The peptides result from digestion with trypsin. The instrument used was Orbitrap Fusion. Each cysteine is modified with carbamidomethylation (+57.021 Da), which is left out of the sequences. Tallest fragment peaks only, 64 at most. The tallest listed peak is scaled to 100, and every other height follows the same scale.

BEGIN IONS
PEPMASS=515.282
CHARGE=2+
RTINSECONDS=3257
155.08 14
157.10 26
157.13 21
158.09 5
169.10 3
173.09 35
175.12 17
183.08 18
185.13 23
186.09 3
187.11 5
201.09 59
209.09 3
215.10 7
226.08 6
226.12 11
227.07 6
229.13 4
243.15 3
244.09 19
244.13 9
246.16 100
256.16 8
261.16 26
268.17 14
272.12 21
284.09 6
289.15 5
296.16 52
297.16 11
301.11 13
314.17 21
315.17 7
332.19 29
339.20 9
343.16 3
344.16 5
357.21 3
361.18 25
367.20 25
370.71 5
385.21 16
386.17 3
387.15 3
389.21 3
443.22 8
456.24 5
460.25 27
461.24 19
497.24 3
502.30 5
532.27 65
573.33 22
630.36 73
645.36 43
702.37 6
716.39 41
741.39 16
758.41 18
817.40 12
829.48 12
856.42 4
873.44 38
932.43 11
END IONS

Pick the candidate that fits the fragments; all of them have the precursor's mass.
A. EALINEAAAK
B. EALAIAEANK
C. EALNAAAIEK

B, EALAIAEANK. The number of matched b and y ions is 5 for A, 10 for B and 4 for C.

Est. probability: 0.99
Peak identities: internal-AL-28 157.13, internal-AN-28 158.09, a2 173.09, b2-18 183.08, internal-AL 185.13, internal-AN 186.09, b2 201.09, y2-18 243.15, y2-17 244.13, internal-ALA 256.16, y2 261.16, b3-18 296.16, b3 314.17, y3-17 315.17, y3 332.19, a4 357.21, b4-18 367.20, b4 385.21, internal-AEAN 386.17, y4-18 443.22, y4 461.24, y5 532.27, y6 645.36, y7 716.39, y8 829.48
Probable second peptide in the scan: GVDQGLVDAR, 2+, precursor 515.27. Ions: b2 157.10, y1 175.12, y2 246.16, b3 272.12, y3 361.18, y4 460.25, y5 573.33, y6 630.36, y7 758.41, y8 873.44